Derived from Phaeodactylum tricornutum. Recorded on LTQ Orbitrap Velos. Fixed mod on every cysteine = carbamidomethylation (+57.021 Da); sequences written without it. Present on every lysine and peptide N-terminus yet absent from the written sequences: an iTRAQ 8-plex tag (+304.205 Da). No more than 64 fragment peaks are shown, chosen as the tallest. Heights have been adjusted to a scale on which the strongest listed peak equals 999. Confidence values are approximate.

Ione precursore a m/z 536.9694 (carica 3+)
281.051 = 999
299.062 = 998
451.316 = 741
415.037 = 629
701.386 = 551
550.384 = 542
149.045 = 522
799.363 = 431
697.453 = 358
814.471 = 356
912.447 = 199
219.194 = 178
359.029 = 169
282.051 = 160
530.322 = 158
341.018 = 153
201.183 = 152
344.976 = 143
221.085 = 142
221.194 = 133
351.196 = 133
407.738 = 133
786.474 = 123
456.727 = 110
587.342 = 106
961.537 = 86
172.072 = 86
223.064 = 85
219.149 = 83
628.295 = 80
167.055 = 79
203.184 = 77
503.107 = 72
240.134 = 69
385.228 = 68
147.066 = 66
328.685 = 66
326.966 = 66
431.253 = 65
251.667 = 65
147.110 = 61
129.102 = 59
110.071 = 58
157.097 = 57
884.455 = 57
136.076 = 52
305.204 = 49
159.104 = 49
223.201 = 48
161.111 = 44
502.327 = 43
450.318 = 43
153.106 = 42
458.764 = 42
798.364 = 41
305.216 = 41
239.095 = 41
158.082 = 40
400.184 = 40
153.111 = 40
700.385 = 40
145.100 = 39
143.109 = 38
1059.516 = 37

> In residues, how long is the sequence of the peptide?
9 residues long.

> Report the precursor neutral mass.
The expression (m/z − 1.00728) × 3 evaluates to 1607.886 Da.

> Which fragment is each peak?
305.216 -> tag ion; 431.253 -> b2-H3PO4; 451.316 -> y1; 530.322 -> b3-H3PO4; 550.384 -> y2; 587.342 -> b4-H3PO4; 628.295 -> b3; 697.453 -> y3; 701.386 -> b5-H3PO4; 799.363 -> b5; 814.471 -> b6-H3PO4; 884.455 -> a6; 912.447 -> b6; 961.537 -> b7-H3PO4; 1059.516 -> b7

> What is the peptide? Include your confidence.
S[+79.9663]GVGNIFVK
Certainty: secure

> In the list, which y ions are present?
y1, y2 and y3.

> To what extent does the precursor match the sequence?
Theoretical m/z 536.9705; mass error -2.1 ppm.